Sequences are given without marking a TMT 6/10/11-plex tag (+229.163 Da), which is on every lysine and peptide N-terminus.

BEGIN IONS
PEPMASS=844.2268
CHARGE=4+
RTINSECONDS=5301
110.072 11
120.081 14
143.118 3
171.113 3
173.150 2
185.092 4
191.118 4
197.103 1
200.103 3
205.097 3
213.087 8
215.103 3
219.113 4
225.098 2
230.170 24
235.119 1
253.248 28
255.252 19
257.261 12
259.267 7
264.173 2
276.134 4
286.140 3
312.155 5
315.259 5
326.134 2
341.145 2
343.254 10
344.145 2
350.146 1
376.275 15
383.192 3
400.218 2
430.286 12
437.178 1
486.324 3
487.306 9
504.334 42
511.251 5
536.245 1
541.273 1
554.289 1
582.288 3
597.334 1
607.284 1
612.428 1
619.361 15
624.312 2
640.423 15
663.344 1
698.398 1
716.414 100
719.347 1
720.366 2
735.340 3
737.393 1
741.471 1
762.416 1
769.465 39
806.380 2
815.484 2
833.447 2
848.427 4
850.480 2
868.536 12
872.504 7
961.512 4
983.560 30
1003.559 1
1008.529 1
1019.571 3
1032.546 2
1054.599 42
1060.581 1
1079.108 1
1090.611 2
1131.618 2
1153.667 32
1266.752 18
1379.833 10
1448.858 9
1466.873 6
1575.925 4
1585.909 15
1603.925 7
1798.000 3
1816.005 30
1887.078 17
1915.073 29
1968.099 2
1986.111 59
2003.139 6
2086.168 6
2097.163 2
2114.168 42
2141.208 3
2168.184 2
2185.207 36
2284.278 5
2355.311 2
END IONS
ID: ISPIEVDAVLLSHPDVAQAVAFGVPDQK (confidence 99%)
Calculated mass: 3372.8699 Da; Error: +2.4 ppm; Bond coverage: 25 of 27; Order not shown by the fragments: P3-I4, P14-D15
Peak assignments:
110.072 → immonium H
120.081 → immonium F
143.118 → internal AV-28
171.113 → internal AV
185.092 → internal SP
191.118 → internal AF-28
197.103 → internal SH-28
200.103 → internal AQ
205.097 → internal FG
213.087 → internal PD
215.103 → internal VD
219.113 → internal AF
225.098 → internal SH
230.170 → tag ion
235.119 → internal HP
276.134 → internal AFG
286.140 → internal VDA
312.155 → internal PDV
315.259 → a1
326.134 → internal EVD-18
341.145 → internal PDQ
343.254 → b1
344.145 → internal EVD
350.146 → internal HPD
376.275 → y1
383.192 → internal PDVA
430.286 → b2
437.178 → internal SHPD
486.324 → y2-18
487.306 → y2-17
504.334 → y2
511.251 → internal PDVAQ
582.288 → internal PDVAQA
612.428 → a4
619.361 → y3
640.423 → b4
698.398 → y4-18
716.414 → y4
741.471 → a5
769.465 → b5
815.484 → y5
868.536 → b6
872.504 → y6
983.560 → b7
1019.571 → y7
1054.599 → b8
1090.611 → y8
1153.667 → b9
1266.752 → b10
1379.833 → b11
1448.858 → b12-18
1466.873 → b12
1575.925 → a13
1585.909 → b13-18
1603.925 → b13
1798.000 → b15-18
1816.005 → b15
1887.078 → a16
1915.073 → b16
1968.099 → b17-18
1986.111 → b17
2086.168 → a18
2114.168 → b18
2168.184 → b19-17
2185.207 → b19
2284.278 → b20
2355.311 → b21

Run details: Species of origin: Lathyrus oleraceus subsp. oleraceus. Sample conditions: material: seed protein isolate. Cleaved with trypsin. Measured on Q Exactive.